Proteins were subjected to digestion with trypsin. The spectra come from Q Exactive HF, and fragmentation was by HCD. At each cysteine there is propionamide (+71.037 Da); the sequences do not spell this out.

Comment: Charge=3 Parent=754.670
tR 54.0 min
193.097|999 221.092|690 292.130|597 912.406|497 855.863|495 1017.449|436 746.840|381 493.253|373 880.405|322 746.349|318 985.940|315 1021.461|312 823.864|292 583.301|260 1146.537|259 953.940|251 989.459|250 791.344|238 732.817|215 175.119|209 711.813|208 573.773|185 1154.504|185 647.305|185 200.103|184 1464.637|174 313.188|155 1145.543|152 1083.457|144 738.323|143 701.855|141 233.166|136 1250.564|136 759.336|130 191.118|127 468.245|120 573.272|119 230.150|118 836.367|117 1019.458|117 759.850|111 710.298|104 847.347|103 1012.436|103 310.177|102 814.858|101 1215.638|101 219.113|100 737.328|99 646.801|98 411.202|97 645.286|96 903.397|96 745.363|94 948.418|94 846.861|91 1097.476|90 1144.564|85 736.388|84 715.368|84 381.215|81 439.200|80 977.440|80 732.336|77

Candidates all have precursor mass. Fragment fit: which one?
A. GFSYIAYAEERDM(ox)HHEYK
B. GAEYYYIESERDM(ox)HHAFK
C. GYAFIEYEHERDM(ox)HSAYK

Best fit: C
Matching the b and y ions to the spectrum gives 4 for A, 0 for B and 12 for C.

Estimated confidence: secure
Labelled peaks:
193.10 a2
221.09 b2
292.13 b3
912.41 y14²⁺
855.86 y13²⁺
880.41 y14-CH4SO²⁺
985.94 y15²⁺
1021.46 y16²⁺
823.86 y13-CH4SO²⁺
953.94 y15-CH4SO²⁺
989.46 y16-CH4SO²⁺
791.34 y12²⁺
191.12 int(AF-CO)
468.25 y4
847.35 y13-NH3²⁺
310.18 y2
219.11 int(AF)
411.20 a4
645.29 y10²⁺
903.40 y14-H2O²⁺
846.86 y13-H2O²⁺
381.22 y3
439.20 b4